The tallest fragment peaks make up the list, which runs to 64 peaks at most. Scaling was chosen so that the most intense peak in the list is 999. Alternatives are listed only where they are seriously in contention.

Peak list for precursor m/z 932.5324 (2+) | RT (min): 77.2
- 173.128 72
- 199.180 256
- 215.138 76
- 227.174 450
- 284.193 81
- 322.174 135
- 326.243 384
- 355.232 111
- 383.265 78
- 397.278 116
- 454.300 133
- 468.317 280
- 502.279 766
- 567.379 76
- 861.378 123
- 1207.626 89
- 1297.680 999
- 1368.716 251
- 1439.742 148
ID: ILVVAAPLLIDEDPMVR, probability 90%
Modified residues: none
Formula: C85H146N20O24S
Backbone bonds with an ion: 7 of 16
Order taken from the database: P7-I10, D11-D13, P14-R17
Peak annotations: 199.180 = a2 | 227.174 = b2 | 326.243 = b3 | 383.265 = int. LVVA | 502.279 = y4 | 567.379 = b6 | 861.378 = y7 | 1297.680 = y11 | 1368.716 = y12 | 1439.742 = y13

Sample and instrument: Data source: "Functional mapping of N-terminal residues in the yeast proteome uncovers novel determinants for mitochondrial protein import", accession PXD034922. Species: Saccharomyces cerevisiae. Recorded for this sample: strain: BY4741; material: cells; genotype: ARD1-protein A tagged; treatment: bait Ard1p (NatA); extract: IgG affinity purification of translating ribosomes (sel-TRAP). Digestion was done with trypsin. Spectra from Q Exactive, fragmentation method HCD.